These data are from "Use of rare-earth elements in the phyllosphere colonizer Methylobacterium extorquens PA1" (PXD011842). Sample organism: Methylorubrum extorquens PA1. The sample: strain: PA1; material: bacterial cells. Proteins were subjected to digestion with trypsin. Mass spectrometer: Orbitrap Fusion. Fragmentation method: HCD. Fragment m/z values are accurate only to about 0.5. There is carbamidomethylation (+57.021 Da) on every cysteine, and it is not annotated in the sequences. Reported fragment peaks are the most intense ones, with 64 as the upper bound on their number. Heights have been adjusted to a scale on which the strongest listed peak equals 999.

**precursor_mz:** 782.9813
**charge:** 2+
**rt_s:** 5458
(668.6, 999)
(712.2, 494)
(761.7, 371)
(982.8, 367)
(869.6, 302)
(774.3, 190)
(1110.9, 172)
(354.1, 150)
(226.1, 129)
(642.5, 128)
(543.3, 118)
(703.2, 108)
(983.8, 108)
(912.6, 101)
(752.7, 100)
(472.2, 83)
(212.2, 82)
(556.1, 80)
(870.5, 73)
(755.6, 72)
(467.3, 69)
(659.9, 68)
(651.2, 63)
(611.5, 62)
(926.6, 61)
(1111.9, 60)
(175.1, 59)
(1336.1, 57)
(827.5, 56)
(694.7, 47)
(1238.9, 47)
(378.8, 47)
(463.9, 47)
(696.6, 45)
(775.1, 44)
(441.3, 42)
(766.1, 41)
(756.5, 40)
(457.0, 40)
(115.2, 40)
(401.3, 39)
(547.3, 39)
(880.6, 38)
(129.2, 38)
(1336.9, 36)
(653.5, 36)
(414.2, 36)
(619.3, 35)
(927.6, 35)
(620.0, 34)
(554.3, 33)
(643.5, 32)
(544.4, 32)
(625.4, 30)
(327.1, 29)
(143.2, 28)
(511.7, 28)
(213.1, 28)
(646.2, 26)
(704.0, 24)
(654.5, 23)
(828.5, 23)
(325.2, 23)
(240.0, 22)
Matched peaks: y1 +R at 175.1; y3 +LI at 401.3; y4 +A at 472.2; y5 +A at 543.3; y6 +V at 642.5; y7 +L at 755.6; y8 +N at 869.6; y9 +L at 982.8; y10 +K at 1110.9; y10²⁺ at 556.1; y11 +Q at 1238.9; y11²⁺ at 620.0; y12 +P at 1336.1; y12²⁺ at 668.6; y13²⁺ +S at 712.2; b1 +(carb)-V at 143.2; b3 +SP at 327.1; b6 +QKL at 696.6; y6-NH3 at 625.4; y13-H2O²⁺ at 703.2; b2-H2O at 212.2; a1 at 115.2; p-H2O²⁺ at 774.3; y5+i at 544.4; y6+i at 643.5; y7+i at 756.5; y8+i at 870.5; y9+i at 983.8; y10+i at 1111.9; y12+i at 1336.9
Peptide: (carb)-VSPQKLNLVAALIR
Estimated probability: 0.90
Calculated monoisotopic mass: 1563.9461 Da | Mass error: +1.3 ppm | Intensity explained: 66% | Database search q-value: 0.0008 | Protein's organism: Methylorubrum extorquens